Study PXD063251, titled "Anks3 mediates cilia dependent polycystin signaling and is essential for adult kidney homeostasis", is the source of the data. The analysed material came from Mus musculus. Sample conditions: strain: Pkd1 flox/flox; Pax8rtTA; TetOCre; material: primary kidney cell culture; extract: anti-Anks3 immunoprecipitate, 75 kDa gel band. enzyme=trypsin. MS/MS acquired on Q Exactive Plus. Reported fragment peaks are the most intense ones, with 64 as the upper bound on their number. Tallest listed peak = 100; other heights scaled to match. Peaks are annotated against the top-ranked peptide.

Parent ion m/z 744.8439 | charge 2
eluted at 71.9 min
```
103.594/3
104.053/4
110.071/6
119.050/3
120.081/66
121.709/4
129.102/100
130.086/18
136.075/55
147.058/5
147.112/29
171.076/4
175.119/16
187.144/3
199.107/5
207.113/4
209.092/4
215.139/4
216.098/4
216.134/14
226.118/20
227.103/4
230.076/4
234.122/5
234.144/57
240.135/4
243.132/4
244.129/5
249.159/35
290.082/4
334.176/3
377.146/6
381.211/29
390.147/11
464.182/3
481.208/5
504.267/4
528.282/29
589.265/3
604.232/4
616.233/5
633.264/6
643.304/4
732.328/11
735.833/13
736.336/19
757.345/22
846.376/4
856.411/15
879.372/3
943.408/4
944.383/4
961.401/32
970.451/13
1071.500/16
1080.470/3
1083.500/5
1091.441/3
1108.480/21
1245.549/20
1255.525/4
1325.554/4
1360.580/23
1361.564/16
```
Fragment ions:
mz,ion
129.102,y1-H2O
120.081,imm F
234.144,y2
961.401,b8
381.211,y3
528.282,y4
147.112,y1
1360.580,y11
757.345,y6
1108.480,b9
1245.549,y10
226.118,b2-H2O
736.336,parent-NH3(2+)
130.086,y1-NH3
1071.500,y9
856.411,y7
216.134,a2
970.451,y8
735.833,parent-H2O(2+)
732.328,b6
377.146,internal NDF
633.264,b5
616.233,b5-NH3
481.208,b8(2+)
244.129,b2
944.383,b8-NH3
227.103,b2-NH3
846.376,b7
1325.554,b11-NH3
216.098,internal TN
643.304,y5
230.076,internal ND
1255.525,b10
943.408,b8-H2O
290.082,internal DC[+71.0371]
1080.470,a9
1091.441,b9-NH3
Candidate peptides:
1. KDC[+71.0371]TNVNDFFSK	90%
PTMs: propionamide on C3 | Calculated monoisotopic mass: 1487.6715 Da | Precursor error: +1.2 ppm | Intensity explained: 74% | Bonds covered: 11 of 11 | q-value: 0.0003 | Species: Mus musculus | Measured neutral mass: 1487.673 Da